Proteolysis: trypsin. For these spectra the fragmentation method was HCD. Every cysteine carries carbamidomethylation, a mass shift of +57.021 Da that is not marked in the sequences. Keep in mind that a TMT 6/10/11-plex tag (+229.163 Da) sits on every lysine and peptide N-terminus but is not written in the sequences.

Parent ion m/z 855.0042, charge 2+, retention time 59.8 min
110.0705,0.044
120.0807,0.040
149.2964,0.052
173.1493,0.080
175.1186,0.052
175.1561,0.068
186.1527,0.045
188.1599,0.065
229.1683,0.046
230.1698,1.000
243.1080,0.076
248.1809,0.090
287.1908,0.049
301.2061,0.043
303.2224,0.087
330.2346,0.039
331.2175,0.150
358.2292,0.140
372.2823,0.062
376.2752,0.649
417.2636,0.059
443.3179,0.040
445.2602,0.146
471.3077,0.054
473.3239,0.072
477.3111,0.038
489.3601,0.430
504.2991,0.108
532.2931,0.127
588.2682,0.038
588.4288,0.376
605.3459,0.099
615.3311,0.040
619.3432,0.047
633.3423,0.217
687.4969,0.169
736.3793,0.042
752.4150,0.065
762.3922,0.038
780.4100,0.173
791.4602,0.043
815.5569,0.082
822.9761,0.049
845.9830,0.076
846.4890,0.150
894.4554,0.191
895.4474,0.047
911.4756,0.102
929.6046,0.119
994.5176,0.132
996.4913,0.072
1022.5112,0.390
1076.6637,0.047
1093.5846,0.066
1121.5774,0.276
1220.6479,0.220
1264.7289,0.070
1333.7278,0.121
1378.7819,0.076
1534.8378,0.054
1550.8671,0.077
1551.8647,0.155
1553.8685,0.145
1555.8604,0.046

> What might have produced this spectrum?
#1 TNSTFNQVVLK, confident

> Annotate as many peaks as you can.
m/z 230.1698: cleaved tag
m/z 376.2752: y1+
m/z 489.3601: y2+
m/z 1022.5112: b7+
m/z 588.4288: y3+
m/z 1121.5774: b8+
m/z 1220.6479: b9+
m/z 633.3423: b4+
m/z 894.4554: b6+
m/z 780.4100: b5+
m/z 687.4969: y4+
m/z 331.2175: b1+
m/z 846.4890: precursor-NH3++
m/z 445.2602: b2+
m/z 994.5176: a7+
m/z 532.2931: b3+
m/z 1333.7278: b10+
m/z 929.6046: y6+
m/z 504.2991: a3+
m/z 605.3459: a4+
m/z 303.2224: a1+
m/z 815.5569: y5+
m/z 1378.7819: y10+
m/z 243.1080: int. NQ
m/z 1093.5846: a8+
m/z 752.4150: a5+
m/z 417.2636: a2+
m/z 1076.6637: y7+
m/z 615.3311: b4-H2O+
m/z 120.0807: Imm-F
m/z 762.3922: b5-H2O+

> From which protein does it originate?
Large ribosomal subunit protein eL18 (RPL18, Q07020, Homo sapiens), residues 39 to 49 (other genes whose proteins hold it: 1).

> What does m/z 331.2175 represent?
m/z 331.2175 is labelled b1+, which refers to the first residue (T), charge 1+.

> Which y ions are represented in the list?
y1, y2, y3, y4, y5, y6, y7 and y10.

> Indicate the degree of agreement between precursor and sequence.
The calculated value is m/z 855.0035, and the resulting error is +0.8 ppm.